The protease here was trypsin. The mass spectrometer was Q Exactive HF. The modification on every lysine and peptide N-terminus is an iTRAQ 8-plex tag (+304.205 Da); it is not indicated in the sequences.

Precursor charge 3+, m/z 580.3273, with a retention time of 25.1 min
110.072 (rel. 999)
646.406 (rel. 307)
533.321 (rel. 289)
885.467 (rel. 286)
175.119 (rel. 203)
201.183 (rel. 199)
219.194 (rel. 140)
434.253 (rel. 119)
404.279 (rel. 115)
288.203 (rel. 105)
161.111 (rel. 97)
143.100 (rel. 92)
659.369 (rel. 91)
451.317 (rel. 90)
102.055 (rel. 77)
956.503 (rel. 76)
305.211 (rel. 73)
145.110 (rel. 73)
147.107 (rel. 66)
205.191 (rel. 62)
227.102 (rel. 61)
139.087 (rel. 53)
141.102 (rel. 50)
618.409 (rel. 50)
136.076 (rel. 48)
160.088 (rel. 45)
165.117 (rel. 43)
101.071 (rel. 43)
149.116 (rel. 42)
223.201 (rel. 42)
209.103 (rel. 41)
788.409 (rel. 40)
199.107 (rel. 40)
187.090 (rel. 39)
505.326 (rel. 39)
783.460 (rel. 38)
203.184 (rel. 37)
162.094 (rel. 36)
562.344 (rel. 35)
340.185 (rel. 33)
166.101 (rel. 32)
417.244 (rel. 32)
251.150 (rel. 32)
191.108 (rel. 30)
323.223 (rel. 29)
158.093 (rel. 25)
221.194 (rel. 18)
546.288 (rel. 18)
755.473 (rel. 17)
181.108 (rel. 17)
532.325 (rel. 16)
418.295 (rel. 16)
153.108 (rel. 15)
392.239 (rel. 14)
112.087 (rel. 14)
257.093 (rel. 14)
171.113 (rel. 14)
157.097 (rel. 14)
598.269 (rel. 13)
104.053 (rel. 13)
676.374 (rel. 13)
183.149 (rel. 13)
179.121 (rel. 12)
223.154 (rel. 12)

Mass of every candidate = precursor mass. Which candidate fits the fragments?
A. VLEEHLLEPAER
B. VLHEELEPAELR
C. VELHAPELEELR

Option: C; peptide: VELHAPELEELR.

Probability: 0.99
Interpreted peaks: 110.072 is imm. H; 646.406 is b3; 533.321 is b2; 885.467 is y7; 175.119 is y1; 404.279 is b1; 288.203 is y2; 659.369 is y5; 102.055 is imm. E; 956.503 is y8; 305.211 is tag ion; 227.102 is internal PE; 618.409 is a3; 209.103 is internal HA; 788.409 is y6; 199.107 is internal PE-CO; 505.326 is a2; 783.460 is b4; 340.185 is internal PEL; 417.244 is y3; 251.150 is internal LH; 158.093 is y1-NH3; 546.288 is y4; 755.473 is a4; 181.108 is internal HA-CO; 392.239 is b4²⁺; 112.087 is imm. R-NH3; 598.269 is internal PELEE; 223.154 is internal LH-CO